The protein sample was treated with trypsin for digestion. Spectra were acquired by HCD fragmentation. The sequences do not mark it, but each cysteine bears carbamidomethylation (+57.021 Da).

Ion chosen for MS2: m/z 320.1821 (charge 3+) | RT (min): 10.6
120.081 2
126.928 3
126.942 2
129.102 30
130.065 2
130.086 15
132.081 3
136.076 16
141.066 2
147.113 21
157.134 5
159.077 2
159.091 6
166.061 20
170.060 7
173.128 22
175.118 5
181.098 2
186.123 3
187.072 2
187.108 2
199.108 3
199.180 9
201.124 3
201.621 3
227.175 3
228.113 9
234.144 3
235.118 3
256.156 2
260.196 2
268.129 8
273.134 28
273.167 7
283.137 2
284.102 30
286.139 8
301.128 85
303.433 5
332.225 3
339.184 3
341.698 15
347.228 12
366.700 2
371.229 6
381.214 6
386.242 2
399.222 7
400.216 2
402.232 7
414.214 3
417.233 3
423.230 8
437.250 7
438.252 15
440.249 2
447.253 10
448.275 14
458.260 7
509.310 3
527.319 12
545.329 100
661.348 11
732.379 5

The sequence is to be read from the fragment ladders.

The precursor sits at m/z 320.1821 with charge 3+, so the neutral mass is 957.524 Da.

We read the y series from the C-terminus, starting from water plus a proton (19.018):
y1 147.113: +128.095 = K
y2 260.196: +113.083 = L/I
y3 347.228: +87.032 = S
y4 448.275: +101.047 = T
y5 545.329: +97.054 = P
MH+ minus the last y ion: 413.20 = unidentified residues

That gives <gap 413.20>PTSLK; these steps do not settle the rest. Any L could be I.

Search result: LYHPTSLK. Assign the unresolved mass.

The gap of 413.20 is LYH, calculated 413.206.
The peptide's calculated mass is 957.528 Da.

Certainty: 99%
What each peak is: y1-H2O = 129.102; y1-NH3 = 130.086; immonium Y = 136.076; y1 = 147.113; y2 = 260.196; internal PTS-H2O = 268.129; y5²⁺ = 273.167; internal PTS = 286.139; y6²⁺ = 341.698; y3 = 347.228; internal PTSL = 399.222; b3 = 414.214; y7²⁺ = 423.230; y4 = 448.275; y5-H2O = 527.319; y5 = 545.329